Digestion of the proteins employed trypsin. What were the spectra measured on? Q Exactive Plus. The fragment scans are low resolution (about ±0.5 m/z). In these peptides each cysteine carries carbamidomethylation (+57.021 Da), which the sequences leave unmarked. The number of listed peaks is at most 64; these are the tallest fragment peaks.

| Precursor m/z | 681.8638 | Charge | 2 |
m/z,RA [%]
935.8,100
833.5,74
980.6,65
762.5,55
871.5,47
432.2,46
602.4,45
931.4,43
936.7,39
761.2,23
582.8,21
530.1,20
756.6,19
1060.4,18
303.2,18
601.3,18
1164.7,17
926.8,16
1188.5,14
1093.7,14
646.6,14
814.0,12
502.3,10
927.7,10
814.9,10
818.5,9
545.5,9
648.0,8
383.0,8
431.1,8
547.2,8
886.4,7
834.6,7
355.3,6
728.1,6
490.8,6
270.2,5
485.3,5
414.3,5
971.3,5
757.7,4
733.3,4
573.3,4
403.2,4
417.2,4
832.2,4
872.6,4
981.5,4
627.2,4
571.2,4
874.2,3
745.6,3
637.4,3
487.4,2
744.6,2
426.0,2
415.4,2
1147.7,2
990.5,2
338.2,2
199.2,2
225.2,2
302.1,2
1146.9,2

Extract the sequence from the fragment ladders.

The precursor m/z of 681.8638 at charge 2+ translates to a neutral mass of 1361.713 Da.

y ions read from the C-terminal end; the starting point is water plus a proton (19.018):
y2 303.2: +284.2 = a gap that may be F + H, or H + M(+15.99), or K/Q + R (this step gives no order)
y3 432.2: +129.0 = E
y4 545.5: +113.3 = L/I
y5 602.4: +56.9 = G
y6 762.5: +160.1 = C(+57.02)
y7 833.5: +71.0 = A
y8 980.6: +147.1 = F
y9 1093.7: +113.1 = L/I
y10 1164.7: +71.0 = A
Intact peptide (MH+) less the final y ion: 198.0 = a gap that may be P + T, or V + V (this step gives no order)

For the b series, read from the N-terminus and start from a proton (1.007):
b2 199.2: +198.2 = a gap that may be P + T, or V + V (this step gives no order)
b3 270.2: +71.0 = A
b4 383.0: +112.8 = L/I
b5 530.1: +147.1 = F
b6 601.3: +71.2 = A
b7 761.2: +159.9 = C(+57.02)
b8 818.5: +57.3 = G
b9 931.4: +112.9 = L/I
b10 1060.4: +129.0 = E
b11 1188.5: +128.1 = K/Q
MH+ - H2O - last b ion: 156.2 = R

That gives <gap 198.2>ALFACGLE(K/Q)R; these steps do not settle the rest. Read L as L or I.

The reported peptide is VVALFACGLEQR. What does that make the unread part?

VV weighs 198.137, for the gap of 198.2.
Its calculated mass is 1361.713 Da, and the precursor gives 1361.713.

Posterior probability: 99%
Annotated peaks: y2 (303.2); y3 (432.2); y4 (545.5); y5 (602.4); y6 (762.5); y7 (833.5); y7(2+) (417.2); y8 (980.6); y8(2+) (490.8); y9 (1093.7); y10 (1164.7); y10(2+) (582.8); b2 (199.2); b3 (270.2); b4 (383.0); b5 (530.1); b6 (601.3); b7 (761.2); b8 (818.5); b9 (931.4); b10 (1060.4); b11 (1188.5); y3-H2O (414.3); y10-NH3 (1147.7); a4 (355.3); a5 (502.3); a6 (573.3); y7 iso1 (834.6); y8 iso1 (981.5)